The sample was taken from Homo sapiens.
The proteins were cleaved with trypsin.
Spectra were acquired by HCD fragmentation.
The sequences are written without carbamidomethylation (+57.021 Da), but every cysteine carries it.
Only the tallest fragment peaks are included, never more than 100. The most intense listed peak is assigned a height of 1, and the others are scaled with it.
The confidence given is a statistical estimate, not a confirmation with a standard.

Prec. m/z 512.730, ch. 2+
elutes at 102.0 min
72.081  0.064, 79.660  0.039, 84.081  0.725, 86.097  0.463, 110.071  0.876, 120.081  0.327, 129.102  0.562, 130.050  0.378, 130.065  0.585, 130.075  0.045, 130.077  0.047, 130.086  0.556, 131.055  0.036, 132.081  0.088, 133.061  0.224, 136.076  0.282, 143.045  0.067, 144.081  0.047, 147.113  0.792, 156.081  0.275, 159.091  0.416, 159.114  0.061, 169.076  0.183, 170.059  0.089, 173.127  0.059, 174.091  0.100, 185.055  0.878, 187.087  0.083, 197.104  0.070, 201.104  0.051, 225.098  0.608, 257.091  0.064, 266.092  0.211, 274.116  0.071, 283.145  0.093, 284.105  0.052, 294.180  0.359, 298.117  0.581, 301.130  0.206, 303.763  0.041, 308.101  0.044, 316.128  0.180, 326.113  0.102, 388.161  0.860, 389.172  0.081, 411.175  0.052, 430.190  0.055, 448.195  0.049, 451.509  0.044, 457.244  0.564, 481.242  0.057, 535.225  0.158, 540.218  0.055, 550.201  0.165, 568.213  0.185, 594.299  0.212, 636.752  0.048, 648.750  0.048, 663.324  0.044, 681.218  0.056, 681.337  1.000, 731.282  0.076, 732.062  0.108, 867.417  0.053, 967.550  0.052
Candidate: (ac)-DWSHYFK
Estimated probability: 99%
PTMs: acetylation on the N-terminus
Monoisotopic mass: 1023.4450 Da
Cleavages seen: 6 of 6
Organism: Homo sapiens
Measured neutral mass: 1023.445 Da
Residues the ladder does not order: none
Fragment ions: y5 681.337; Imm-H 110.071; internal SHY 388.161; y1 147.113; Imm-K-NH3 84.081; internal SH 225.098; y3 457.244; y1-H2O 129.102; y1-NH3 130.086; Imm-W 159.091; a1 130.050; y2 294.180; Imm-F 120.081; Imm-Y 136.076; y4 594.299; internal HY 301.130; b4 568.213; a2 316.128; b4-H2O 550.201; b2-H2O 326.113; b5 731.282; internal WS 274.116; internal SH-CO 197.104; a4 540.218; y6 867.417; internal WSH 411.175; internal HYF 448.195; y5-H2O 663.324